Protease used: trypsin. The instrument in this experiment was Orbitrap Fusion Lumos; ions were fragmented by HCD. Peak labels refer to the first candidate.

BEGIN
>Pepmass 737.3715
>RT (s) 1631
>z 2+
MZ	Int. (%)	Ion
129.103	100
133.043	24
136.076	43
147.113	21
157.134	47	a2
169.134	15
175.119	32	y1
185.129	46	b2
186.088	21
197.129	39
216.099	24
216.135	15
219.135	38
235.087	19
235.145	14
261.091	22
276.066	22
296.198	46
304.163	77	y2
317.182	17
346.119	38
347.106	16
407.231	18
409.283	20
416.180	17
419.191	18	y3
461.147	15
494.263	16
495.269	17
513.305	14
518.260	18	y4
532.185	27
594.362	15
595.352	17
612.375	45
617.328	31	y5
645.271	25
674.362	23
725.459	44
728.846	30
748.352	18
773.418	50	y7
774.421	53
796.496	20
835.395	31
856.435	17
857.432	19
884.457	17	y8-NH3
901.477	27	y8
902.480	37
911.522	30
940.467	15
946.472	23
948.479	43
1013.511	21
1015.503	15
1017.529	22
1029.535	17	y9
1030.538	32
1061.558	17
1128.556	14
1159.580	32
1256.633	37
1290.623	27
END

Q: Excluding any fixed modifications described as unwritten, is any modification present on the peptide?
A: None.

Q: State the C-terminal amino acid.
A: R, arginine.

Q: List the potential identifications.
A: {"AIMEQQGVVVDER": 0.99}
Probably co-isolated: TSKPVVIADC[+57.0215]GQIS, 2+, precursor 737.88. Ions: 219.135 = y2 | 317.182 = b3 | 513.305 = b5 | 612.375 = b6 | 725.459 = b7 | 796.496 = b8 | 911.522 = b9 | 1256.633 = b12